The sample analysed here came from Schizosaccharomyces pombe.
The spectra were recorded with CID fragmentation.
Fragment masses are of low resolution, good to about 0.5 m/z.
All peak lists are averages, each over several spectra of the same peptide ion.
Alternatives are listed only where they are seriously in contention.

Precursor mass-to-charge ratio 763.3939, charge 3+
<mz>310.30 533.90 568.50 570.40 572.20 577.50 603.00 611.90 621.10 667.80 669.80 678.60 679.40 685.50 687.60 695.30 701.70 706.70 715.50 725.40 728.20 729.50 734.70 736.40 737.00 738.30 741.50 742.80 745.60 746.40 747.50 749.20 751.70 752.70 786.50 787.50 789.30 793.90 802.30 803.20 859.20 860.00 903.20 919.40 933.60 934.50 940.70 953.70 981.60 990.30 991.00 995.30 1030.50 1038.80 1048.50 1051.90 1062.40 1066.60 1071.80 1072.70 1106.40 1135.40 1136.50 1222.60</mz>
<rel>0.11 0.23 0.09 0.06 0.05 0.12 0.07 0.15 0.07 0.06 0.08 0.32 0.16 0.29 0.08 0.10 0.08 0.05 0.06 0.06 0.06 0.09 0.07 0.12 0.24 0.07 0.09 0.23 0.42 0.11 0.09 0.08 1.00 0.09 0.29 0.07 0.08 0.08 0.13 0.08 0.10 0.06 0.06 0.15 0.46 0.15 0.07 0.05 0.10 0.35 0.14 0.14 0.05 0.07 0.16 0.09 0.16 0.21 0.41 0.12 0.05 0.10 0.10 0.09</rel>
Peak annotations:
y2 +YK	310.30
y4 +FL	570.40
y6 +TD	786.50
y7 +F	933.60
y8 +D	1048.50
y10 +SS	1222.60
y17++	1038.80
b9	1066.60
b9++	533.90
b10++ +S	577.50
b11++ +S	621.10
b12++ +D	678.60
b13++ +F	751.70
b14++ +T	802.30
b17++ +DFL	990.30
b18++ +Y	1071.80
y10-H2O++	603.00
y10++ or b11-H2O++	611.90
y5 or y11++	685.50
y6 M+1	787.50
y7 M+1	934.50
Matches:
  VIM[Oxidation]VHIPLFSSDFTDFLYK [very strong, 99%]
Modified residues: oxidation on M3
Molecular formula: C110H162N22O29S
Theoretical neutral mass: 2287.1599 Da
Bonds covered: 10 of 18
Taxon: Schizosaccharomyces pombe
Order not shown by the fragments: V1-I2, M3-F9, F16-L17